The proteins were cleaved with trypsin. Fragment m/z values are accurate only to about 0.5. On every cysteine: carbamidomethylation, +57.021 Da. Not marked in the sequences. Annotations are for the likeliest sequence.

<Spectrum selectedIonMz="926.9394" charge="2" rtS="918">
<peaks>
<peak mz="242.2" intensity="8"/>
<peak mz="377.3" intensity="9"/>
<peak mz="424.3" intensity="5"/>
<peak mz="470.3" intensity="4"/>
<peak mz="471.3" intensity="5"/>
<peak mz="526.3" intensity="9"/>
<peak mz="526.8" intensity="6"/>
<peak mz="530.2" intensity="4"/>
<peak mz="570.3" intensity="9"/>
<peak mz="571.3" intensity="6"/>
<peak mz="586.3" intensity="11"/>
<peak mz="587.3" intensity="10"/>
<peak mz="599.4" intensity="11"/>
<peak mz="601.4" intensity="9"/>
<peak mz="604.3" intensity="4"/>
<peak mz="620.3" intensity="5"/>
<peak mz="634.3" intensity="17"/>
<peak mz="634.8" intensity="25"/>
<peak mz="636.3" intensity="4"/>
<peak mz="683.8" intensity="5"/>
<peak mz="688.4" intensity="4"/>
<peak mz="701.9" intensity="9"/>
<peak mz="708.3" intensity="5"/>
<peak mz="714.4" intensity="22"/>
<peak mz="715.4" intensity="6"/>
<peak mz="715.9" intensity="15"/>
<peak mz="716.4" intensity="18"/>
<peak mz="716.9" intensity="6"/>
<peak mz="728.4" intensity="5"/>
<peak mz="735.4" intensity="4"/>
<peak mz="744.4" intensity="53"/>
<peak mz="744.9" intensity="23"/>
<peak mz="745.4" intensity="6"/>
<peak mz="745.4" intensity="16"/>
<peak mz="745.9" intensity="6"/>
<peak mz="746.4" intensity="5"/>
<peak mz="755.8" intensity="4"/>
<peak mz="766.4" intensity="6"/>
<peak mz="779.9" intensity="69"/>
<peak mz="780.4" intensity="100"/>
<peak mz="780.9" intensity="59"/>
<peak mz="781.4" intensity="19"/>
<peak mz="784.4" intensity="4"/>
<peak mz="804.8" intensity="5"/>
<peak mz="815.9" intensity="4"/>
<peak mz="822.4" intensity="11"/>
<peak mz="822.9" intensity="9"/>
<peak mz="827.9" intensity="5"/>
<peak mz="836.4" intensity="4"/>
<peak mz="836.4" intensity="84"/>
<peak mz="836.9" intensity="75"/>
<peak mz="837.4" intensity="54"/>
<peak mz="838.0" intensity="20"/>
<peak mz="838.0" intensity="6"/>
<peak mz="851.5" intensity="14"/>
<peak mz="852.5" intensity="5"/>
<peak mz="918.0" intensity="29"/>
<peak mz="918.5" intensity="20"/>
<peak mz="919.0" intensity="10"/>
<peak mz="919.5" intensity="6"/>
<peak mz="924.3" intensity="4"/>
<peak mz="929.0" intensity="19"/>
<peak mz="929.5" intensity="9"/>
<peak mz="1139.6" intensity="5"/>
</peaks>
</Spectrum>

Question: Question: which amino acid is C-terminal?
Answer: Residue: tyrosine (Y).

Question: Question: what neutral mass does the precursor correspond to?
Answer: Neutral mass = 2 × (m/z − 1.00728) = 1851.864 Da.

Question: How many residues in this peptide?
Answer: 16 amino acid residues.

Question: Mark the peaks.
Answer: 586.3 -> y5; 1139.6 -> y10; 470.3 -> b4; 599.4 -> b5 +E; 714.4 -> b6 +D; 851.5 -> b7 +H; 526.3 -> b9^2 +AE; 634.3 -> b11^2 +SE; 715.9 -> b12^2 +Y; 744.4 -> b13^2 +G; 779.9 -> b14^2 +A; 836.4 -> b15^2 +I; 784.4 -> y7-H2O; 242.2 -> a2; 918.0 -> p-H2O^2; 852.5 -> b7 M+1

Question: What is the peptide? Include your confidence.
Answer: RISLEDHAESEYGAIY
Assignment confidence: confident, 99%